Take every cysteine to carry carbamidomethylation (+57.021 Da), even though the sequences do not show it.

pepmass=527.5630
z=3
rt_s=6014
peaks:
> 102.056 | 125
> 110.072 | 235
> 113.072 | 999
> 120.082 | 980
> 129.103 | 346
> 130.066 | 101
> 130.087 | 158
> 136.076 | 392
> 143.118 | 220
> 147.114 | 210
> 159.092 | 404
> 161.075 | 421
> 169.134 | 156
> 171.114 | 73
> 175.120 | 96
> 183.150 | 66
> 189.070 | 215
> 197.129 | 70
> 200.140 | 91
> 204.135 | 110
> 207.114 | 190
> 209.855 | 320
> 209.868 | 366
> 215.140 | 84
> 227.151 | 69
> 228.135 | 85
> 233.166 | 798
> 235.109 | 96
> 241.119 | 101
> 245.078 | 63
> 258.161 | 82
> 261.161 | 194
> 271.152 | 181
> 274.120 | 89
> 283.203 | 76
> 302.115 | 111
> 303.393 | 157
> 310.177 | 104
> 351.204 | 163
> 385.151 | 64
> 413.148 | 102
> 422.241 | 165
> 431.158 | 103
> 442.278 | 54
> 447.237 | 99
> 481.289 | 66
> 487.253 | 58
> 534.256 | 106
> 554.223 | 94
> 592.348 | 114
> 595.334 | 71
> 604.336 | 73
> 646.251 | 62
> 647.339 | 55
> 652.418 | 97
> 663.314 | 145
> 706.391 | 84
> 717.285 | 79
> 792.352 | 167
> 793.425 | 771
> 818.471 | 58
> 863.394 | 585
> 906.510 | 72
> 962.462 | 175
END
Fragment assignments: 147.114 [y1], 310.177 [y2], 447.237 [y3], 663.314 [y5], 792.352 [y6], 863.394 [y7], 962.462 [y8], 189.070 [b2], 129.103 [y1-H2O], 130.087 [y1-NH3], 161.075 [a2], 413.148 [EDW-H2O internal], 431.158 [EDW internal], 102.056 [imm E], 110.072 [imm H], 136.076 [imm Y], 159.092 [imm W]
Ranked matches:
  GMEDWVAESEHYK - 99%
Mods: none
Precursor error: +3.7 ppm
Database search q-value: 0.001
Source protein: NOL1/NOP2/Sun domain family member 4 (l(2)10685, Q9VPX3)
Location: 210-222
Measured neutral mass: 1579.667 Da

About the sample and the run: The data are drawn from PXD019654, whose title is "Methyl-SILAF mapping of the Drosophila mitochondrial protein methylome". The origin of the sample is Drosophila melanogaster. Enzyme used for proteolysis: trypsin. The fragments were produced by HCD.